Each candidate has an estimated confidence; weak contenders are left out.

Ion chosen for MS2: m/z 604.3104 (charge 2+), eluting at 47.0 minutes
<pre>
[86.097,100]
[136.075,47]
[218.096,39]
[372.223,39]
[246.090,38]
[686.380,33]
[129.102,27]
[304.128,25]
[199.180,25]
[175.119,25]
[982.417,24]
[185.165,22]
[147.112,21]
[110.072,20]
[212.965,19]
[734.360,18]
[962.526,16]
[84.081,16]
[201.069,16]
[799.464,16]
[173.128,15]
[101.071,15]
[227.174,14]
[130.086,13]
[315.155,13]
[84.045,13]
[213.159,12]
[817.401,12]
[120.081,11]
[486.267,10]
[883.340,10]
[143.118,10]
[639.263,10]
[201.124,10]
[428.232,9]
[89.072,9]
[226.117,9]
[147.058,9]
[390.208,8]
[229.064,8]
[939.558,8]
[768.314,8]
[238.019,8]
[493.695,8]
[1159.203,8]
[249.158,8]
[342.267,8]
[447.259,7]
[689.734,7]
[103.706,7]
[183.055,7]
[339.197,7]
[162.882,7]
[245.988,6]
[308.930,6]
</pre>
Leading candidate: AC(+71.04)YLSINPQK
Posterior probability: 0.99
Modifications: propionamide on C2 | Theoretical neutral mass: 1206.6067 Da | Intensity explained: 52% | Backbone bonds with an ion: 6 of 9 | Stretches of unproven order: A1-C2, S5-I6, P8-Q9
Peak identities:
y1	147.112
y3	372.223
y4	486.267
y6	686.380
y7	799.464
y8	962.526
b2	246.090
y1-H2O	129.102
y1-NH3	130.086
a2	218.096
internal-LS-CO	173.128
internal-LS	201.124
internal-PQ	226.117
imm. Q-NH3	84.045
imm. K-NH3	84.081
imm. L/I	86.097
imm. Q	101.071
imm. Y	136.075

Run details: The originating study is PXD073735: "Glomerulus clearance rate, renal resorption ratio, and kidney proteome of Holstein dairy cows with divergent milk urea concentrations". The biological source of the sample is Bos taurus. Sample details: strain: German Holstein; material: kidney cortex and medulla; medium: total mixed ration, 15% crude protein. Proteolysis was carried out with trypsin. Instrument of acquisition: Q Exactive HF.